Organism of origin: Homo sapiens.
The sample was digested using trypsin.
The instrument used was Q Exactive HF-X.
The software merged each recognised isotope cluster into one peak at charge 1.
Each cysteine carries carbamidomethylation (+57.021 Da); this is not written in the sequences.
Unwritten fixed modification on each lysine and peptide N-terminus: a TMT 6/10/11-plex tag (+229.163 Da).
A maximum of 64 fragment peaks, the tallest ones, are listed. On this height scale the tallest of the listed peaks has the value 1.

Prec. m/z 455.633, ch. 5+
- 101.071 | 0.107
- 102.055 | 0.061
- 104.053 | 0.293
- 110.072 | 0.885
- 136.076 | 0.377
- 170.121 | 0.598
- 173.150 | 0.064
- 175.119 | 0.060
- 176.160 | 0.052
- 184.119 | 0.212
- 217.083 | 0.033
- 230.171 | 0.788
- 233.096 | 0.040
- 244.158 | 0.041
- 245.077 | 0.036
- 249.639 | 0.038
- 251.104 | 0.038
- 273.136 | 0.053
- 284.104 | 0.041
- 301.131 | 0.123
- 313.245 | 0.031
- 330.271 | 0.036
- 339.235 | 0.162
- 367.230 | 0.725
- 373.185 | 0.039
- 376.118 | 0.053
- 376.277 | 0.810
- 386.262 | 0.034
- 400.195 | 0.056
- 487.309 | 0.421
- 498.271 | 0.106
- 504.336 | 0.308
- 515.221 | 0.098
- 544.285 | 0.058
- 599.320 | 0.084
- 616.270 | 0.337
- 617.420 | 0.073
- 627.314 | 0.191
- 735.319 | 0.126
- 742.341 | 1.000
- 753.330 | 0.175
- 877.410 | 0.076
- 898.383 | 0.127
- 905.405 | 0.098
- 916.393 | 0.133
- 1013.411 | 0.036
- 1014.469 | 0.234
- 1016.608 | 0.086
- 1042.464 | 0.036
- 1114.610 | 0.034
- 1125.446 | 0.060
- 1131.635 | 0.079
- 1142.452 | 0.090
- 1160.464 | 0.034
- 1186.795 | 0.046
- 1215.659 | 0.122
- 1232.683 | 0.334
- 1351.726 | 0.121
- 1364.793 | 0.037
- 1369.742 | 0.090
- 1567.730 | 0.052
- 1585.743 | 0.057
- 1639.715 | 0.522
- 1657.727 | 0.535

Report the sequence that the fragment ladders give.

Taking the precursor at m/z 455.633 with its charge of 5+, we get a neutral mass of 2273.129 Da.

Starting from water plus a proton (19.018), the y series reads from the C-terminus:
y1 376.277: +357.259 = K(+229.16)
y2 504.336: +128.059 = Q
y3 617.420: +113.084 = L/I
y? 1016.608: +399.188 = an unread stretch
y? 1131.635: +115.027 = D
y? 1232.683: +101.048 = T
y? 1369.742: +137.059 = H
Gap from the last y ion to MH+: 904.39 = an unread stretch

From a start of one proton (1.007), the b ions read from the N-terminal end:
b1 367.230: +366.223 = H with the terminal +229.16
b2 498.271: +131.041 = M
b3 627.314: +129.043 = E
b4 742.341: +115.027 = D
b5 905.405: +163.064 = Y
b6 1042.464: +137.059 = H
b? 1657.727: +615.263 = an unread stretch
Remaining mass between the last b ion and MH+ - H2O: 598.40 = an unread stretch

Combined: HMEDYHTD[399.188 Da]LQK. These steps give only the mass of each gap. L is written for L/I.

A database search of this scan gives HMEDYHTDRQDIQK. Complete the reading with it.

The gap of 399.188 is RQD, calculated 399.187.
The whole peptide comes to 2273.126 Da, against 2273.129 measured.

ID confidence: confident
Ions assigned: 376.277 y1; 504.336 y2; 617.420 y3; 1016.608 y6; 1131.635 y7; 1232.683 y8; 1369.742 y9; 367.230 b1; 184.119 b1^2+; 498.271 b2; 249.639 b2^2+; 627.314 b3; 742.341 b4; 905.405 b5; 1042.464 b6; 1657.727 b11; 487.309 y2-NH3; 244.158 y2-NH3^2+; 1114.610 y7-NH3; 1215.659 y8-NH3; 1351.726 y9-H2O; 1639.715 b11-H2O; 339.235 a1; 599.320 a3; 877.410 a5; 1014.469 a6; 217.083 internal TD; 245.077 internal ED; 273.136 internal YH-CO; 301.131 internal YH; 373.185 internal TDR; 376.118 internal MED; 400.195 internal DRQ; 515.221 internal DRQD; 101.071 imm(Q); 102.055 imm(E); 104.053 imm(M); 110.072 imm(H); 136.076 imm(Y); 230.171 cleaved tag